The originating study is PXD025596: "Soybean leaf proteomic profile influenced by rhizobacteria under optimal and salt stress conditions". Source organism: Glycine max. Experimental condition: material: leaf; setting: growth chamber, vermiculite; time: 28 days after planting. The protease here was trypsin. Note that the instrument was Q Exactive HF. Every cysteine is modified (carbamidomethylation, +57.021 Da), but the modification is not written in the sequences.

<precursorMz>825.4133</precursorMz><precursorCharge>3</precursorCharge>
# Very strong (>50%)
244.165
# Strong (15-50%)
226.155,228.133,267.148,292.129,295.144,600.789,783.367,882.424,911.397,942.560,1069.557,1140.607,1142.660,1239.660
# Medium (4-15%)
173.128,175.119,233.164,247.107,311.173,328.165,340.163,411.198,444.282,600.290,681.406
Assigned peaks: [(244.165, "y2 +PK"), (444.282, "y4 +SL"), (942.560, "y9"), (295.144, "b2 +FF"), (226.155, "y2-H2O"), (267.148, "a2")]
Call: FFEGTAEQMYQSLNVTLASLPK, weak, 60%
Measured neutral mass: 2473.218 Da